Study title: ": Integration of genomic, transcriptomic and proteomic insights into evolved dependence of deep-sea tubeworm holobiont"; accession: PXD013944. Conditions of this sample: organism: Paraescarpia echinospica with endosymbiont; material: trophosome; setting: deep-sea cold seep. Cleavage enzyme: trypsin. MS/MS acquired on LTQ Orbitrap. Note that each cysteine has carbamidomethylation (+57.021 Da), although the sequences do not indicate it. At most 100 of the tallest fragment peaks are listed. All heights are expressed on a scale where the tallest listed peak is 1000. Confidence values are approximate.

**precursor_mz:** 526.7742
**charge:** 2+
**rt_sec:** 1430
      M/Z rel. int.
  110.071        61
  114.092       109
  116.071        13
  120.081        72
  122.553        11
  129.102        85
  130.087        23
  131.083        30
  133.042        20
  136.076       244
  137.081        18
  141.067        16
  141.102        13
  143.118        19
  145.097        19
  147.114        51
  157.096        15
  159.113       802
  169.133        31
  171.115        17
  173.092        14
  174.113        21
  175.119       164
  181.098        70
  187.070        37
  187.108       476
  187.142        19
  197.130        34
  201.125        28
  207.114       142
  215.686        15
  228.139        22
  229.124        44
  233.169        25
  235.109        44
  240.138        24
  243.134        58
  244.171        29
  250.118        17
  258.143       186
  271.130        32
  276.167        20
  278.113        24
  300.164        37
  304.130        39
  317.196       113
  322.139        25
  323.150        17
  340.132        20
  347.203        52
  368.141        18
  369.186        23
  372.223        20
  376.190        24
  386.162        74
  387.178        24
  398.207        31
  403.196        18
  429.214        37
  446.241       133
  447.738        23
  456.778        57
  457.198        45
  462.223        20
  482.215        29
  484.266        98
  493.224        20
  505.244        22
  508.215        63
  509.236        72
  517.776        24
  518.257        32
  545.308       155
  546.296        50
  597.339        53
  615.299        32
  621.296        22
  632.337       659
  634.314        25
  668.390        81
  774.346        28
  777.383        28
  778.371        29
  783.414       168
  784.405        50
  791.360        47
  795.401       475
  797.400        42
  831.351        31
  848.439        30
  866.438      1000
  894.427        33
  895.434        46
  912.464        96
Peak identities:
y1 +R	175.119
y3 +AA	317.196
y4 +E	446.241
y5 +V	545.308
y6 +S	632.337
y7 +Y	795.401
y7²⁺	398.207
y8 +A	866.438
b2 +SV	187.108
b3 +A	258.143
y3-NH3	300.164
y4-NH3	429.214
y6-NH3	615.299
y7-H2O	777.383
y7-NH3	778.371
y8-H2O	848.439
b3-H2O	240.138
b4-H2O	403.196
a2	159.113
parent-H2O²⁺	517.776
parent-NH3²⁺	518.257
int(AY-CO)	207.114
int(AY)	235.109
int(AYS-H2O)	304.130
int(AYS)	322.139
Imm-Y	136.076
Imm-Y M+1	137.081
Best candidate: SVAYSVEAAR, almost certain
Mods: none | Error: +3.8 ppm | Backbone bonds with an ion: 7 of 9 | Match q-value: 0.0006 | Observed mass: 1051.534 Da | Order taken from the database: S1-V2